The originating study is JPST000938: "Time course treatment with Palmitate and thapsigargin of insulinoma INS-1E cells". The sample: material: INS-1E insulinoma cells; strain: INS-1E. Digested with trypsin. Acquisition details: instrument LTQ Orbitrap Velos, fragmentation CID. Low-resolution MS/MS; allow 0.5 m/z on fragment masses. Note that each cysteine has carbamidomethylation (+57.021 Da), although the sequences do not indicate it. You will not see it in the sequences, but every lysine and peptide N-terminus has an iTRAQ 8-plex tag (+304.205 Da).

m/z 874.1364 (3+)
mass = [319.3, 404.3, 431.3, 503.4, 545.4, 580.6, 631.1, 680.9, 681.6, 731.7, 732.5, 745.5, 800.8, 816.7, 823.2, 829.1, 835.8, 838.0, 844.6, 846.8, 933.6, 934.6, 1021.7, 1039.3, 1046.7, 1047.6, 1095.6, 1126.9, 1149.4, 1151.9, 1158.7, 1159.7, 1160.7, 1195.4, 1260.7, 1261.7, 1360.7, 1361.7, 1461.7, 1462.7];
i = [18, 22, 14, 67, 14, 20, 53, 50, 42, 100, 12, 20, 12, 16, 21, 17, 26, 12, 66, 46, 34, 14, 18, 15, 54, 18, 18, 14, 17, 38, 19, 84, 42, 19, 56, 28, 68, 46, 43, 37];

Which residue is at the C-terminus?
R (arginine).

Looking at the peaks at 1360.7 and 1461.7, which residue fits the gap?
The gap is 101.0, which matches threonine (T), residue mass 101.0.

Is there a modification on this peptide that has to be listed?
Yes. Mods: oxidation on M4.

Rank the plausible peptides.
VVPM[Oxidation]ADIITPNQFEAELLSGR - 99%

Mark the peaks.
319.3 y(3)
404.3 b(1)
503.4 b(2)
545.4 y(5)
580.6 b(8)²⁺
631.1 b(9)²⁺
680.9 y(12)²⁺
731.7 y(13)²⁺
745.5 y(7)
800.8 b(12)²⁺
844.6 y(15)²⁺
933.6 b(6)
934.6 b(6) isotope
1021.7 y(9)
1046.7 b(7)
1047.6 b(7) isotope
1151.9 b(18)²⁺
1159.7 b(8)
1160.7 b(8) isotope
1195.4 b(19)²⁺
1260.7 b(9)
1261.7 b(9) isotope
1360.7 y(12)
1361.7 y(12) isotope
1461.7 y(13)
1462.7 y(13) isotope